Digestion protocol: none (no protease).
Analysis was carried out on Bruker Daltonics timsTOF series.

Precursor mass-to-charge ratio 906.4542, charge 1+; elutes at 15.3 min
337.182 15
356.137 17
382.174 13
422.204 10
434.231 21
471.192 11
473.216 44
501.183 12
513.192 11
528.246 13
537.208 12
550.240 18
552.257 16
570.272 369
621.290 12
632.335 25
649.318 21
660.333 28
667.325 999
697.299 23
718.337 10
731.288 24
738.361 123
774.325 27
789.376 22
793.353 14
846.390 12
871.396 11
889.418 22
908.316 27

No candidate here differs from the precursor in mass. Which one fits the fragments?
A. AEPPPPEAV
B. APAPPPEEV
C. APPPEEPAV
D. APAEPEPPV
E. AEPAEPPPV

It is B, APAPPPEEV. Matching b and y ions: 2 for A, 8 for B, 4 for C, 3 for D and 1 for E.

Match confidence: secure
Peak annotations: 337.18 (b4); 356.14 (int PEE); 434.23 (b5); 473.22 (y4); 550.24 (int PPPEE); 552.26 (y5-H2O); 570.27 (y5); 632.34 (a7); 649.32 (y6-H2O); 660.33 (b7); 667.33 (y6); 738.36 (y7); 789.38 (b8); 889.42 (precursor-NH3)